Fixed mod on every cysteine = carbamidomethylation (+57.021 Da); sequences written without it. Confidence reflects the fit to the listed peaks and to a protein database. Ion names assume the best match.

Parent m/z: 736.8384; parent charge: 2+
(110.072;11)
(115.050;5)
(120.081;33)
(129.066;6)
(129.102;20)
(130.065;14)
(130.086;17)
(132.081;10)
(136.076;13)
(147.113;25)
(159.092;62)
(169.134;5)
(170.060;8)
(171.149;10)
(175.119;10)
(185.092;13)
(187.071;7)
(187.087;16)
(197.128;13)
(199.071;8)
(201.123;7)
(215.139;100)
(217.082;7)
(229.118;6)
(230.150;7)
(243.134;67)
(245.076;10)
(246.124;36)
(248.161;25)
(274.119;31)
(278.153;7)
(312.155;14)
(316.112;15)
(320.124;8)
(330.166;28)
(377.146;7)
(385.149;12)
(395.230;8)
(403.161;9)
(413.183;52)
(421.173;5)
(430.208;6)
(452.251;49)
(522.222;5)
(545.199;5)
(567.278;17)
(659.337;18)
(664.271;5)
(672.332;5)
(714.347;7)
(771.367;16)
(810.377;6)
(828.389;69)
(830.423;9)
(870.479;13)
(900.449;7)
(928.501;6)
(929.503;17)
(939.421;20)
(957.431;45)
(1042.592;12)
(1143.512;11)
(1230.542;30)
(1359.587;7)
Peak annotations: 147.113 -> y1, 248.161 -> y2, 395.230 -> y3, 452.251 -> y4, 567.278 -> y5, 714.347 -> y6, 771.367 -> y7, 828.389 -> y8, 957.431 -> y9, 1143.512 -> y10, 1230.542 -> y11, 1359.587 -> y12, 243.134 -> b2, 330.166 -> b3, 129.102 -> y1-H2O, 130.086 -> y1-NH3, 230.150 -> y2-H2O, 810.377 -> y8-H2O, 939.421 -> y9-H2O, 312.155 -> b3-H2O, 215.139 -> a2, 115.050 -> GG internal, 187.071 -> EG internal, 199.071 -> ES-H2O internal, 217.082 -> ES internal, 246.124 -> SW-CO internal, 274.119 -> SW internal, 320.124 -> GFD internal, 377.146 -> GGFD internal, 385.149 -> ESW-H2O internal, 403.161 -> ESW internal, 421.173 -> DGFT internal, 120.081 -> immonium F, 159.092 -> immonium W
First choice: IESWEGGFDGFTK, very high
Modified residues: none
Formula: C68H93N15O22
Calculated mass: 1471.6620 Da
Mass error: +0.2 ppm
Explained intensity: 71%
Bond coverage: 12 of 12
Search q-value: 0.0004
Order taken from the database: none

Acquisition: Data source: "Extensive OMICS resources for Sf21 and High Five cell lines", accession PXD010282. Species in the dataset: Spodoptera frugiperda and Trichoplusia ni. Recorded for this sample: strain: Sf21; material: cells; extract: tryptic peptides, high pH reversed-phase prefractionated; method: MaxQuant Andromeda peak list, HCD FTMS. Digestion enzyme: trypsin. The software merged each recognised isotope cluster into one peak at charge 1.